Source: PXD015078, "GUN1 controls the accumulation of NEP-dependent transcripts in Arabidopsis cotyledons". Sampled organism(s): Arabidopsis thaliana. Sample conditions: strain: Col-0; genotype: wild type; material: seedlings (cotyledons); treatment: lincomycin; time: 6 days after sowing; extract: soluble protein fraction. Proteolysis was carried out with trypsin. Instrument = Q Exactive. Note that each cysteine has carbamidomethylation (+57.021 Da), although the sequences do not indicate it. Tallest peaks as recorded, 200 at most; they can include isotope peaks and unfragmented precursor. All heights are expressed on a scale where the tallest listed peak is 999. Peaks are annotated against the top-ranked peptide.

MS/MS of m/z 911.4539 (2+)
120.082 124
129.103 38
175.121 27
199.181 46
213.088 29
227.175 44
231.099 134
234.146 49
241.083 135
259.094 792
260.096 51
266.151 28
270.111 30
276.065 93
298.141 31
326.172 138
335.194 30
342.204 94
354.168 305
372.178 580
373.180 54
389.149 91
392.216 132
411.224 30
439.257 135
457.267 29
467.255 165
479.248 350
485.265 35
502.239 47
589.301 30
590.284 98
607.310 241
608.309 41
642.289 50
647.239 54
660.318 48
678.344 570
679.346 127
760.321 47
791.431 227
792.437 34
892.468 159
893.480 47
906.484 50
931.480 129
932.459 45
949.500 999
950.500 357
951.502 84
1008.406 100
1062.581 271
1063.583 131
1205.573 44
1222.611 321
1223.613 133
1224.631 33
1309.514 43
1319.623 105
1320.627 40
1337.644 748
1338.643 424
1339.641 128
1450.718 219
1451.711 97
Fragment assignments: y1-H2O at 129.103, internal LI-CO at 199.181, internal LI at 227.175, a2 at 231.099, y2 at 234.146, b2-H2O at 241.083, b2 at 259.094, b2 M+1 at 260.096, internal DC at 276.065, y3 at 335.194, internal LID at 342.204, b3-H2O at 354.168, b3 at 372.178, b3 M+1 at 373.180, internal IDC at 389.149, y4 at 392.216, a4 at 457.267, b4-H2O at 467.255, y5 at 479.248, b4 at 485.265, internal LIDC at 502.239, y6-H2O at 589.301, y6-NH3 at 590.284, y6 at 607.310, y6 M+1 at 608.309, y13-H2O²⁺ at 660.318, y7 at 678.344, y7 M+1 at 679.346, b6 at 760.321, y8 at 791.431, y8 M+1 at 792.437, y10-H2O at 931.480, y10 at 949.500, y10 M+1 at 950.500, y10 M+2 at 951.502, y11 at 1062.581, y11 M+1 at 1063.583, y12 at 1222.611, y12 M+1 at 1223.613, y13-H2O at 1319.623, y13-H2O M+1 at 1320.627, y13 at 1337.644, y13 M+1 at 1338.643, y13 M+2 at 1339.641, y14 at 1450.718, y14 M+1 at 1451.711
Sequence: EELIDCLGTIAQSGTSK 0.99
PTMs: only the fixed ones
Elemental formula: C75H128N20O30S
Mass error: +5.8 ppm
Share of listed intensity explained: 88%
Backbone bonds with an ion: 13 of 16
Residues the ladder does not order: G8-T9, S16-K17